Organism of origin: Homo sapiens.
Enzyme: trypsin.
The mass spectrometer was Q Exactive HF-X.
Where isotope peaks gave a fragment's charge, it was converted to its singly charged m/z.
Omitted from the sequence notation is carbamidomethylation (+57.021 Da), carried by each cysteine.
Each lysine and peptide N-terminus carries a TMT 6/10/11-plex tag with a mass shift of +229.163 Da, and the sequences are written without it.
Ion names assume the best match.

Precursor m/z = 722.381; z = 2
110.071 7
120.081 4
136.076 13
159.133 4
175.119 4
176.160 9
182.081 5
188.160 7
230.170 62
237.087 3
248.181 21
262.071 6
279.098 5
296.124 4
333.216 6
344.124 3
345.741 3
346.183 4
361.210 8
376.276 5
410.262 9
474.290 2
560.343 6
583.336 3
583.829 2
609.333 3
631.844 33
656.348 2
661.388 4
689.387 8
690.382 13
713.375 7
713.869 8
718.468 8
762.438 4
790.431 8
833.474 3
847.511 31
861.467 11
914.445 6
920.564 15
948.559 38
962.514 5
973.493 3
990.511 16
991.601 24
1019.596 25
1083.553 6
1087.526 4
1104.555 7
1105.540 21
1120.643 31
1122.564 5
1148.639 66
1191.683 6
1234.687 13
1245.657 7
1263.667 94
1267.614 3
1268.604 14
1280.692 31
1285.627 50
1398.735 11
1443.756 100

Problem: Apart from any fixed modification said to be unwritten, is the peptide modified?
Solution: None.

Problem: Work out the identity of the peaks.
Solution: y1 182.081; y2 296.124; y7 1083.553; b1 361.210; b2 718.468; b3 847.511; b4 948.559; b5 1019.596; b6 1148.639; b7++ 631.844; y2-NH3 279.098; b7-NH3 1245.657; a1 333.216; a4 920.564; a5 991.601; a6 1120.643; prec-H2O++ 713.375; prec-NH3++ 713.869; prec 1443.756; imm Y 136.076; tag ion 230.170

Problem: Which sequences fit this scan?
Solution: MKETAENY 0.99

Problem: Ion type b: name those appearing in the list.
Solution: b1, b2, b3, b4, b5, b6 and b7.

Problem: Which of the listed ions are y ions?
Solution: y1, y2 and y7.

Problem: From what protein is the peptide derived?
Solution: Stress-70 protein, mitochondrial (HSPA9, P38646), residues 174 to 181.

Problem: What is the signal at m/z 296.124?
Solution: m/z 296.124, ion y2, the last 2 residues (NY), charge 1+.